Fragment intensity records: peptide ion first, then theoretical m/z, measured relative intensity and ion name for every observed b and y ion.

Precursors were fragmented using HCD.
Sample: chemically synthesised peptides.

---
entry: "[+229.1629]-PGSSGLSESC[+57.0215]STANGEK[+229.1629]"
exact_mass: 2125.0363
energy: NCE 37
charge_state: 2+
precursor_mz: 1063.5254
peaks:
  376.2757: 999  # y1
  944.4886: 879  # b8
  562.3398: 789  # y3
  676.3827: 769  # y4
  1182.5623: 729  # y9
  728.4140: 679  # b6
  615.3300: 659  # b5
  1564.7111: 599  # b14
  747.4199: 589  # y5
  1398.6368: 589  # y11
  935.4995: 460  # y7
  471.2765: 420  # b3
  815.4460: 420  # b7
  1278.5834: 410  # b11
  1568.7423: 410  # y13
  1379.6310: 390  # b12
  848.4675: 380  # y6
  1031.5206: 370  # b9
  1191.5513: 370  # b10
  384.2444: 360  # b2
  1450.6681: 360  # b13
  1095.5302: 340  # y8
  1311.6049: 300  # y10
  1655.7744: 290  # y14
  558.3085: 280  # b4
  505.3183: 240  # y2
  1750.7751: 240  # b16
  1799.8279: 220  # y16
  1511.7209: 180  # y12
  1621.7325: 130  # b15
  1742.8064: 130  # y15

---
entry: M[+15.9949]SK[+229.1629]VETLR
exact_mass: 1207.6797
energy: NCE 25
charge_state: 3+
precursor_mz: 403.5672
peaks:
  518.2933: 999  # y4
  531.3295: 649  # y7²⁺
  389.2507: 629  # y3
  487.8134: 609  # y6²⁺
  617.3617: 599  # y5
  296.6700: 480  # b3²⁺
  175.1190: 390  # y1
  235.0747: 260  # b2
  288.2030: 100  # y2
  346.2041: 100  # b4²⁺
  592.3326: 50  # b3
  309.1845: 40  # y5²⁺
  410.7254: 40  # b5²⁺

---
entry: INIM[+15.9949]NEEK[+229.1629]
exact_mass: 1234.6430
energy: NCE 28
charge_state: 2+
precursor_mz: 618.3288
peaks:
  504.7653: 999  # y6²⁺
  748.4039: 789  # y4
  228.1343: 779  # b2
  895.4393: 509  # y5
  376.2757: 480  # y1
  448.2233: 360  # y5²⁺
  634.3609: 330  # y3
  341.2183: 280  # b3
  561.7867: 180  # y7²⁺
  488.2537: 160  # b4
  1008.5233: 130  # y6
  602.2966: 60  # b5
  860.3818: 20  # b7
  1122.5663: 20  # y7

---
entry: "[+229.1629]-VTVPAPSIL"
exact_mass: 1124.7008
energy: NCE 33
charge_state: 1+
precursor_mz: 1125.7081
peaks:
  529.3547: 999  # b3
  430.2863: 659  # b2
  697.4446: 370  # b5
  429.2708: 300  # y4
  597.3607: 210  # y6
  329.2386: 190  # b1
  626.4075: 70  # b4
  881.5294: 70  # b7
  994.6135: 50  # b8
  696.4291: 40  # y7
  245.1860: 30  # y2
  500.3079: 30  # y5
  332.2180: 10  # y3

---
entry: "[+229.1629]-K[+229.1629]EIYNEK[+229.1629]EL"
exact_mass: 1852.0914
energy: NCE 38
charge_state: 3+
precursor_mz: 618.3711
peaks:
  358.7390: 999  # b2²⁺
  415.2810: 470  # b3²⁺
  496.8127: 250  # b4²⁺
  553.8342: 220  # b5²⁺
  861.4879: 180  # y5
  1024.5513: 160  # y6
  747.4450: 120  # y4
  294.2177: 100  # b1²⁺
  716.4707: 80  # b2
  587.4281: 50  # b1
  829.5547: 50  # b3
  1137.6353: 50  # y7
  1235.7036: 40  # b6
  1266.6779: 40  # y8
  992.6181: 30  # b4
  1106.6610: 30  # b5
  132.1019: 20  # y1
  569.3213: 10  # y7²⁺

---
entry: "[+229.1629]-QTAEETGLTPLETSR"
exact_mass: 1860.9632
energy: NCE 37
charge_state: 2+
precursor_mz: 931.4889
peaks:
  358.2288: 999  # b1
  659.3562: 500  # b4
  363.1987: 490  # y3
  459.2765: 470  # b2
  946.4679: 470  # b7
  702.3781: 450  # y6
  175.1190: 440  # y1
  788.3987: 430  # b5
  1160.5996: 370  # b9
  1059.5520: 350  # b8
  1074.5790: 340  # y10
  1504.7489: 330  # y14
  530.3136: 310  # b3
  973.5313: 250  # y9
  1203.6216: 250  # y11
  889.4465: 220  # b6
  1403.7013: 220  # y13
  1332.6642: 170  # y12
  803.4258: 160  # y7
  262.1510: 130  # y2
  492.2412: 100  # y4
  916.5098: 100  # y8
  1687.8588: 80  # b14
  605.3253: 30  # y5
  1499.7791: 30  # b12

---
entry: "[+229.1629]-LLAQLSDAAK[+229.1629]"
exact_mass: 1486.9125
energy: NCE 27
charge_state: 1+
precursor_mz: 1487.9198
peaks:
  518.3500: 999  # y3
  376.2757: 390  # y1
  970.5771: 310  # b7
  768.5181: 240  # b5
  720.4089: 220  # y5
  447.3128: 190  # y2
  1041.6141: 160  # b8
  633.3769: 130  # y4
  655.4340: 120  # b4
  833.4930: 110  # y6
  855.5501: 90  # b6
  961.5516: 90  # y7
  456.3383: 80  # b2
  527.3754: 70  # b3
  1032.5887: 70  # y8

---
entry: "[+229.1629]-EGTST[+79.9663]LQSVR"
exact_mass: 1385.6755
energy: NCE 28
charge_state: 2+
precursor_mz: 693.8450
peaks:
  602.3621: 999  # y5
  175.1190: 559  # y1
  361.2194: 370  # y3
  359.2128: 300  # b1
  489.2780: 250  # y4
  274.1874: 130  # y2
  1026.4706: 100  # b7
  517.2819: 90  # b3
  1028.4772: 90  # y9
  604.3140: 80  # b4
  416.2343: 60  # b2
  1212.5710: 40  # b9